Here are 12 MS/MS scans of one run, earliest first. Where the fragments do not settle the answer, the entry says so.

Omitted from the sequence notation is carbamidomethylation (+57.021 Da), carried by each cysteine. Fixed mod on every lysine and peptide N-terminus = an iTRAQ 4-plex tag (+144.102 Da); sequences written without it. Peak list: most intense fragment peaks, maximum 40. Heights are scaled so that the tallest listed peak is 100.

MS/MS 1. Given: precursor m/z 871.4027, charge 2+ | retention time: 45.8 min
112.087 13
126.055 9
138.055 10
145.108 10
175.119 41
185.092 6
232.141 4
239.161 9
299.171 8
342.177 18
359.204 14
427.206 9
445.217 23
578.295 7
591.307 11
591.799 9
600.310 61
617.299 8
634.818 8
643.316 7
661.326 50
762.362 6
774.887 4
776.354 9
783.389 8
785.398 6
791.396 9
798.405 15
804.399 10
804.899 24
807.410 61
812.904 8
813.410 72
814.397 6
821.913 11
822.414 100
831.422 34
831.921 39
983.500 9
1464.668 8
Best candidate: SGSS(+79.97)PGLRDGSGTPSR, 85%
Monoisotopic mass: 1740.7914 Da | Error: -0.3 ppm | Backbone bonds with an ion: 6 of 15 | Precursor neutral mass: 1740.791 Da | Residues the ladder does not order: G2-S4, P5-R8, G10-T13, P14-S15
Peak assignments:
175.119 y1
359.204 y3
661.326 y7
776.354 y8
600.310 y12++
232.141 b1
342.177 y3-NH3
643.316 y7-H2O
591.307 y12-H2O++
591.799 y12-NH3++
634.818 y13-H3PO4++
445.217 b4-H3PO4
983.500 b9-H3PO4
822.414 precursor-H3PO4++
185.092 internal PS
112.087 imm. R-NH3
145.108 tag ion

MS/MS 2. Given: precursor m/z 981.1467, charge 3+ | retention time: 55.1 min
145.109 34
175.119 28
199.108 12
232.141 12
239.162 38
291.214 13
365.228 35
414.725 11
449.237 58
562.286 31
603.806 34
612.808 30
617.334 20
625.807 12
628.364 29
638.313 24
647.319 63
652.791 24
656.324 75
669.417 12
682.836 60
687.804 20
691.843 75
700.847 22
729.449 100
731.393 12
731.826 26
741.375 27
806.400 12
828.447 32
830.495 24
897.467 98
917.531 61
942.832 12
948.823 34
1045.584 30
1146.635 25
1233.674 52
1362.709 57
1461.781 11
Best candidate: AQQRAES(+79.97)PETSAVESTQSTPQKGR, 99%
Monoisotopic mass: 2940.4182 Da | Error: +0.0 ppm | Backbone bonds with an ion: 12 of 23 | Precursor neutral mass: 2940.418 Da | Residues the ladder does not order: A1-R4, A5-E6, S7-A12, P20-K22
Peak assignments:
175.119 y1
232.141 y2
729.449 y5
365.228 y5++
830.495 y6
917.531 y7
1045.584 y8
1146.635 y9
1233.674 y10
617.334 y10++
1362.709 y11
1461.781 y12
731.393 y12++
628.364 b4
828.447 b6
414.725 b6++
897.467 b7-H3PO4
449.237 b7-H3PO4++
562.286 b9-H3PO4++
612.808 b10-H3PO4++
652.791 b10-H2O++
656.324 b11-H3PO4++
691.843 b12-H3PO4++
731.826 b12-H2O++
741.375 b13-H3PO4++
199.108 internal TP
145.109 tag ion

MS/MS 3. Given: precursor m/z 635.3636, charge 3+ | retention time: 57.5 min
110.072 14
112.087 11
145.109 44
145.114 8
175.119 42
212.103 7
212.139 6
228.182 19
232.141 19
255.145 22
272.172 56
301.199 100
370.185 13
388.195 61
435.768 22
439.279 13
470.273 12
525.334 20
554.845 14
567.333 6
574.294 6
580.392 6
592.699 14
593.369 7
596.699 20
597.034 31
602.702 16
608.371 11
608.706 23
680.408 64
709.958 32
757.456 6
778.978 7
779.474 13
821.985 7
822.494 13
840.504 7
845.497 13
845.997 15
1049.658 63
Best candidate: SSS(+79.97)PKPKPLPTPR, 85%; else SS(+79.97)SPKPKPLPTPR, 10%
Monoisotopic mass: 1903.0658 Da | Error: +1.7 ppm | Backbone bonds with an ion: 7 of 12 | Precursor neutral mass: 1903.069 Da | Residues the ladder does not order: S2-S3, P4-K5, P6-K7, P8-L9, P10-T11
Peak assignments, assuming the first:
175.119 y1
272.172 y2
470.273 y4
680.408 y6
1049.658 y8
525.334 y8++
709.958 y10++
232.141 b1
255.145 y2-NH3
388.195 b3-H3PO4
602.702 precursor-H3PO4+++
580.392 internal PKPL
112.087 imm. R-NH3
145.109 tag ion

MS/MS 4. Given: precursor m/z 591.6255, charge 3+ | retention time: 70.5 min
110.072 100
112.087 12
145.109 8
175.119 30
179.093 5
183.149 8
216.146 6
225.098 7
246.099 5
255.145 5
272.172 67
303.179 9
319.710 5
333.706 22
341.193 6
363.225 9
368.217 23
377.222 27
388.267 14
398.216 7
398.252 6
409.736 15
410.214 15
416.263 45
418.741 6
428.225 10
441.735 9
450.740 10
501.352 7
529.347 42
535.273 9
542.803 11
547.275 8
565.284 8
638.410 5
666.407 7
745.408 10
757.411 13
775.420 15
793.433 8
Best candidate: ASLLHSM(+15.99)PLHSS(+79.97)PR, 98%
Monoisotopic mass: 1771.8562 Da | Error: -0.9 ppm | Backbone bonds with an ion: 9 of 13 | Precursor neutral mass: 1771.855 Da | Residues the ladder does not order: P8-S12
Peak assignments:
175.119 y1
272.172 y2
216.146 b1
303.179 b2
416.263 b3
529.347 b4
666.407 b5
333.706 b5++
377.222 b6++
450.740 b7++
255.145 y2-NH3
341.193 y3-H3PO4
428.225 y4-H3PO4
565.284 y5-H3PO4
775.420 y7-H3PO4
398.252 b3-H2O
368.217 b6-H2O++
441.735 b7-H2O++
388.267 a3
501.352 a4
638.410 a5
225.098 internal HS
110.072 imm. H
112.087 imm. R-NH3
145.109 tag ion

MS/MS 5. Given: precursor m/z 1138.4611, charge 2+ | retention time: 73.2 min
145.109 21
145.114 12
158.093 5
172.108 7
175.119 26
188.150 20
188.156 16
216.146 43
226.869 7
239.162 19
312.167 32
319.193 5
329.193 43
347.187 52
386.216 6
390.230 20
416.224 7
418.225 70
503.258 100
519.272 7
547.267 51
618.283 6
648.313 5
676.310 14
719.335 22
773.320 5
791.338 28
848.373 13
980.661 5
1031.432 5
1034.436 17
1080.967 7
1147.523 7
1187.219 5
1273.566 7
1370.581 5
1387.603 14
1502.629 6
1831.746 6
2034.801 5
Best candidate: AMAEEDNGS(+79.97)IGEETDSSPGR, 99%
Monoisotopic mass: 2274.9070 Da | Error: +0.3 ppm | Backbone bonds with an ion: 15 of 19 | Precursor neutral mass: 2274.908 Da | Residues the ladder does not order: N7-S9, G11-E12, P18-G19
Peak assignments:
175.119 y1
329.193 y3
416.224 y4
503.258 y5
618.283 y6
719.335 y7
848.373 y8
1034.436 y10
1147.523 y11
216.146 b1
347.187 b2
418.225 b3
547.267 b4
676.310 b5
791.338 b6
158.093 y1-NH3
312.167 y3-NH3
1273.566 y13-H3PO4
1387.603 y14-H3PO4
1502.629 y15-H3PO4
1831.746 y18-H3PO4
773.320 b6-H2O
1031.432 b9-H3PO4
188.150 a1
319.193 a2
390.230 a3
519.272 a4
648.313 a5
145.109 tag ion

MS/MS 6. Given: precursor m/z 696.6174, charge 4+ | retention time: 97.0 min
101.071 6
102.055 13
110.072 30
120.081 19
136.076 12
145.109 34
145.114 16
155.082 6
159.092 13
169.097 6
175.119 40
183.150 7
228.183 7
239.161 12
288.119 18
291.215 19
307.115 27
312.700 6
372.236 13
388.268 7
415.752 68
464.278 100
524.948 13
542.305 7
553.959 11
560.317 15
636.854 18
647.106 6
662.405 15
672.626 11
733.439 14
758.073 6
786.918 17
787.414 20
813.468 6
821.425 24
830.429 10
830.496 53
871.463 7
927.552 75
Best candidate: LSSQLS(+79.97)EEKWNSVPPASAGKR, 80%; else LS(+79.97)SQLSEEKWNSVPPASAGKR, 5%; else LSS(+79.97)QLSEEKWNSVPPASAGKR, 5%
Precursor neutral mass: 2782.440 Da
Peak assignments, assuming the first:
175.119 y1
662.405 y5
733.439 y6
830.496 y7
415.752 y7++
927.552 y8
464.278 y8++
560.317 b4
813.468 y7-NH3
542.305 b4-H2O
871.463 b7-H3PO4
636.854 b9-H3PO4++
786.918 b11-H3PO4++
830.429 b12-H3PO4++
169.097 internal PA
101.071 imm. Q
102.055 imm. E
159.092 imm. W
145.109 tag ion
787.414 b11-H3PO4++ 13C

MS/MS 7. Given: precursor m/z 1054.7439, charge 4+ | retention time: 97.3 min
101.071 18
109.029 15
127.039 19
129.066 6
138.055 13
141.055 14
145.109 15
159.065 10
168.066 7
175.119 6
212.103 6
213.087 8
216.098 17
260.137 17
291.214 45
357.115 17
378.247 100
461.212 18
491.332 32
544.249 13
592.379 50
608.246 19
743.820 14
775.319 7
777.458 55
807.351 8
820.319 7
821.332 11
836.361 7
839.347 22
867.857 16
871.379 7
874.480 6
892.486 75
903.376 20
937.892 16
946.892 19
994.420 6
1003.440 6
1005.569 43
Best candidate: DSNM(+15.99)PDSRDDQQQGASLGTSQDNSQTSSLIDGQTLSK, 90%
Monoisotopic mass: 4214.9349 Da | Error: +2.7 ppm | Backbone bonds with an ion: 17 of 36 | Precursor neutral mass: 4214.946 Da | Residues the ladder does not order: S2-N3, P5-D6, S7-Q12, G18-L29, G32-Q33
Peak assignments:
291.214 y1
378.247 y2
491.332 y3
592.379 y4
777.458 y6
892.486 y7
1005.569 y8
260.137 b1
461.212 b3
608.246 b4
820.319 b6
775.319 b12++
839.347 b13++
867.857 b14++
903.376 b15++
946.892 b16++
1003.440 b17++
874.480 y7-H2O
544.249 b4-CH4SO
937.892 b16-H2O++
129.066 internal GA
213.087 internal PD
216.098 internal SQ
101.071 imm. Q
145.109 tag ion

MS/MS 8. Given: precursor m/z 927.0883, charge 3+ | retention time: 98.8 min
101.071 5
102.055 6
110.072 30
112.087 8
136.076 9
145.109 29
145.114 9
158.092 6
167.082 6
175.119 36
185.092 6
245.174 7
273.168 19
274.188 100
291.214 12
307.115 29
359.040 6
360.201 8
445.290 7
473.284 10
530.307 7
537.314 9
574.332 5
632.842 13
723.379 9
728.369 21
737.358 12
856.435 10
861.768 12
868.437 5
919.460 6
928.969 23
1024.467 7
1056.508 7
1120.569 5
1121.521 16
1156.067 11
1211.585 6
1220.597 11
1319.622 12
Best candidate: QSLGES(+79.97)PRTLS(+79.97)PTPSAEGYQDVR, 80%; else QSLGES(+79.97)PRT(+79.97)LSPTPSAEGYQDVR, 10%; else QSLGESPRT(+79.97)LS(+79.97)PTPSAEGYQDVR, 5%
Precursor neutral mass: 2778.243 Da
Peak assignments, assuming the first:
175.119 y1
274.188 y2
737.358 y6
1024.467 y9
1121.521 y10
1319.622 y12
273.168 b1
360.201 b2
473.284 b3
530.307 b4
158.092 y1-NH3
728.369 b6-H3PO4
245.174 a1
445.290 a3
167.082 internal PS-H2O
185.092 internal PS
101.071 imm. Q
102.055 imm. E
112.087 imm. R-NH3
136.076 imm. Y
145.109 tag ion

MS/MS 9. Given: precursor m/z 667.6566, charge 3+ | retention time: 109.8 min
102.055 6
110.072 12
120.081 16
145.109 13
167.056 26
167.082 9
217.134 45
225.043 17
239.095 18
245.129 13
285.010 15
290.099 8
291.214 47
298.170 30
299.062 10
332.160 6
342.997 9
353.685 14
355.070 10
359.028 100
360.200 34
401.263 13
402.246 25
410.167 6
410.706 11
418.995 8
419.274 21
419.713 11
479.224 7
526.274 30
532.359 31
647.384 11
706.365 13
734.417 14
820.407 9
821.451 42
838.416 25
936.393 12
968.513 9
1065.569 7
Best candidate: TNPS(+79.97)PTNPFSSDLQK, 95%
Monoisotopic mass: 1999.9496 Da | Error: -0.8 ppm | Backbone bonds with an ion: 9 of 14 | Precursor neutral mass: 1999.948 Da | Residues the ladder does not order: T1-N2, P3-N7
Peak assignments:
291.214 y1
419.274 y2
532.359 y3
647.384 y4
734.417 y5
821.451 y6
968.513 y7
1065.569 y8
360.200 b2
936.393 b7
401.263 y2-H2O
402.246 y2-NH3
526.274 b4-H3PO4
838.416 b7-H3PO4
217.134 internal PF-CO
245.129 internal PF
290.099 internal SSD
332.160 internal PFS
120.081 imm. F
145.109 tag ion

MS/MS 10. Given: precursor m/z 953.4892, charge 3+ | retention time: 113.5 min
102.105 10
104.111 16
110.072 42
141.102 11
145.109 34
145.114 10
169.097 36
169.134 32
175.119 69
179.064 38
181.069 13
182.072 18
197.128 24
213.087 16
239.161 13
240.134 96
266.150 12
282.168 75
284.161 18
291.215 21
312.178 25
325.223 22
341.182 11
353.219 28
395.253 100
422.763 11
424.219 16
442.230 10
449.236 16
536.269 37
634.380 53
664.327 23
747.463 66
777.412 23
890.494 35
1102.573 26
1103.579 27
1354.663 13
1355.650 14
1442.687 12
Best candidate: HIPAALPVS(+79.97)GTLSSSNPDLLQSHHR, 25%; else HIPAALPVSGTLSS(+79.97)SNPDLLQSHHR, 20%; else HIPAALPVSGTLSSS(+79.97)NPDLLQSHHR, 20%; else HIPAALPVSGTLS(+79.97)SSNPDLLQSHHR, 15%
Precursor neutral mass: 2857.446 Da
Peak assignments, assuming the first:
175.119 y1
312.178 y2
449.236 y3
536.269 y4
664.327 y5
777.412 y6
890.494 y7
1102.573 y9
282.168 b1
395.253 b2
634.380 b5
747.463 b6
422.763 b7++
141.102 internal PA-CO
169.097 internal PA
169.134 internal PV-CO
197.128 internal PV
213.087 internal PD
240.134 internal PAA
353.219 internal IPAA
110.072 imm. H
145.109 tag ion
1103.579 y9 13C

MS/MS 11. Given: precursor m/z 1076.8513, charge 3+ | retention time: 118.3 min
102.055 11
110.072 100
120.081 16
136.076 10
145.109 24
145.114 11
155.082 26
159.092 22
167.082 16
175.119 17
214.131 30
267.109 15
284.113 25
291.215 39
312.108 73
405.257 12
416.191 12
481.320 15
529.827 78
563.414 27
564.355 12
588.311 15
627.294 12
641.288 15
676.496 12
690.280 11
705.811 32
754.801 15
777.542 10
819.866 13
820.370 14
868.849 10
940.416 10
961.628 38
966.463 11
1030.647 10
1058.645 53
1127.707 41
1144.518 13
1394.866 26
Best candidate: S(+79.97)PGSGSQSSGWHEVEPGLPS(+79.97)PSTLKK, 90%
Monoisotopic mass: 3227.5267 Da | Error: +1.7 ppm | Backbone bonds with an ion: 9 of 25 | Precursor neutral mass: 3227.532 Da | Residues the ladder does not order: P2-H12, V14-E15, P16-S20, P21-S22
Peak assignments:
291.215 y1
563.414 y2
676.496 y3
777.542 y4
961.628 y6
481.320 y6++
312.108 b1
690.280 b12++
754.801 b13++
868.849 b15++
1030.647 y7-H3PO4
1127.707 y8-H3PO4
564.355 y8-H3PO4++
1394.866 y11-H3PO4
1144.518 b11-H3PO4
641.288 b12-H3PO4++
705.811 b13-H3PO4++
819.866 b15-H3PO4++
284.113 a1
155.082 internal PG
267.109 internal HE
102.055 imm. E
110.072 imm. H
159.092 imm. W
145.109 tag ion
820.370 b15-H3PO4++ 13C

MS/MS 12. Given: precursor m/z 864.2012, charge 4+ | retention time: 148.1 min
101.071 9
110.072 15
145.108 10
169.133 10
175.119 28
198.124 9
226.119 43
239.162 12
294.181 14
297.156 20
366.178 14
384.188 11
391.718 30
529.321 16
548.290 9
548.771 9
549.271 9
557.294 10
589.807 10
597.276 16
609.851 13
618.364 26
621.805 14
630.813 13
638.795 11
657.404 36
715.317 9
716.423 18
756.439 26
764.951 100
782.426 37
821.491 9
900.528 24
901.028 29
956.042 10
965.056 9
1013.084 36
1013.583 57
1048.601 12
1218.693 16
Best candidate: VERPSS(+79.97)PFSM(+15.99)APQASLPPVPPRLDLLQQR, 75%; else VERPS(+79.97)SPFSM(+15.99)APQASLPPVPPRLDLLQQR, 15%
Precursor neutral mass: 3452.776 Da
Peak assignments, assuming the first:
175.119 y1
657.404 y5
618.364 y10++
716.423 y12++
764.951 y13++
821.491 y14++
900.528 y16++
1013.084 y18++
1048.601 y19++
529.321 b3
715.317 b11++
1218.693 y10-NH3
609.851 y10-NH3++
756.439 y13-NH3++
956.042 y17-NH3++
782.426 b6-H3PO4
391.718 b6-H3PO4++
557.294 b9-H3PO4++
597.276 b9-H2O++
630.813 b10-H3PO4++
198.124 internal PQ-CO
226.119 internal PQ
294.181 internal PPV
297.156 internal APQ
384.188 internal PQAS
101.071 imm. Q
145.108 tag ion
901.028 y16++ 13C
1013.583 y18++ 13C

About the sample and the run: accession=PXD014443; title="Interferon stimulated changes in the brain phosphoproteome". The sample was prepared from Mus musculus. The sample: material: primary astrocytes; extract: singly phosphorylated peptides; fraction: 2. The digest was prepared with trypsin. The instrument in this experiment was Q Exactive.